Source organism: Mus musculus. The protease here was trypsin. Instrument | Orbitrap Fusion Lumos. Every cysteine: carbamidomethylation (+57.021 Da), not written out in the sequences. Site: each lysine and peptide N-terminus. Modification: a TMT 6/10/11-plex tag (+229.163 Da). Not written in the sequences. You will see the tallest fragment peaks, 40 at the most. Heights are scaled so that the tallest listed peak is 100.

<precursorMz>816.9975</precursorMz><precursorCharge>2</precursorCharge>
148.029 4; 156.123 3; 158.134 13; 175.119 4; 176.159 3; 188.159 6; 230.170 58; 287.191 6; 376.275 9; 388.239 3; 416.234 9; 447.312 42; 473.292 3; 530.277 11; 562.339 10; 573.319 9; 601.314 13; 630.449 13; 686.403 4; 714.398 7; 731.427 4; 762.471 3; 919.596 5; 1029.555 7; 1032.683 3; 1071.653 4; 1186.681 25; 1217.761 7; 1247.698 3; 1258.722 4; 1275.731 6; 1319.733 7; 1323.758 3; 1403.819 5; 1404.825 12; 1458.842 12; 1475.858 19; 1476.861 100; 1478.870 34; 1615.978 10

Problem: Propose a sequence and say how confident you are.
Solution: GENALKDAK, almost certain

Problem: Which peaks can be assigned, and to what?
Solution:
230.17  intact tag
287.19  b1
376.28  y1
388.24  a2
416.23  b2
447.31  y2
530.28  b3
562.34  y3
573.32  a4
601.31  b4
686.40  a5
714.40  b5
919.60  y4
1032.68  y5
1071.65  b6
1186.68  b7
1217.76  y7